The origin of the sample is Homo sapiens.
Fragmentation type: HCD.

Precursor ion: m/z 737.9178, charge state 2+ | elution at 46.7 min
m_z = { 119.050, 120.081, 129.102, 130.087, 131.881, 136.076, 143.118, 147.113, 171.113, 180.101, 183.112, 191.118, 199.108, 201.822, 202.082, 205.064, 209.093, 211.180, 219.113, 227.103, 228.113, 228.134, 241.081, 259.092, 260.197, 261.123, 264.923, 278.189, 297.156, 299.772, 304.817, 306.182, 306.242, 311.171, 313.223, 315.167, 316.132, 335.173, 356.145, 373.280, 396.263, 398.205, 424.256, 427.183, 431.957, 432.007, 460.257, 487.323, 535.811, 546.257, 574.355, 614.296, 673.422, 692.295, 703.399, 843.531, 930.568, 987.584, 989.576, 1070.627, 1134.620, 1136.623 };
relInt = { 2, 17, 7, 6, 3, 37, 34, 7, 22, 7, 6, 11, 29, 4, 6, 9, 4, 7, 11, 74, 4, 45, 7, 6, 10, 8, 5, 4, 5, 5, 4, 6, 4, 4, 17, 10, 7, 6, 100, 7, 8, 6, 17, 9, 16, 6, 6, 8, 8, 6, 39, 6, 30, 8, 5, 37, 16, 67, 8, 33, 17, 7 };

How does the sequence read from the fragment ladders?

Precursor m/z = 737.9178, charge = 2+, neutral mass = 1473.821 Da.

Beginning at water plus a proton (19.018), read the y ions from the C-terminus:
y1 147.113: +128.095 = K
y2 260.197: +113.084 = L/I
y3 373.280: +113.083 = L/I
y4 487.323: +114.043 = N
y5 574.355: +87.032 = S
y6 673.422: +99.067 = V
y8 843.531: +170.109 = a gap that could be A + V, or G + L/I
y9 930.568: +87.037 = S
y10 987.584: +57.016 = G
y11 1134.620: +147.036 = M(+15.99)
What remains between the final y ion and the whole peptide (MH+)? 340.21 = residues left unassigned

b ladder from the N-terminus, baseline proton = 1.007:
b2 171.113: +170.106 = a gap that could be A + V, or G + L/I
b3 228.134: +57.021 = G

Given the precursor mass, the b ion at 228.134 and the y ion at 1134.620 break bonds that are 113.08 apart: L/I

These singly charged ions give only part of the sequence: <170.106>GLM(ox)GS<170.109>VSNLLK. Leu and Ile weigh the same, so both are written L.

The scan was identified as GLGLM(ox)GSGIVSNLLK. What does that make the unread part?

- GL: calculated 170.106, observed 170.106
- GI: calculated 170.106, observed 170.109
Total: 1473.823 Da calculated, 1473.821 Da from the precursor.

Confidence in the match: 0.99
Matched peaks:
mz,ion
129.102,y1-H2O
130.087,y1-NH3
143.118,a2
147.113,y1
171.113,b2
202.082,GSG internal
228.134,b3
260.197,y2
297.156,SNL-H2O internal
315.167,SNL internal
373.280,y3
424.256,b5-CH4SO
487.323,y4
574.355,y5
614.296,b7-H2O
673.422,y6
843.531,y8
930.568,y9
987.584,y10
1070.627,y11-CH4SO
1134.620,y11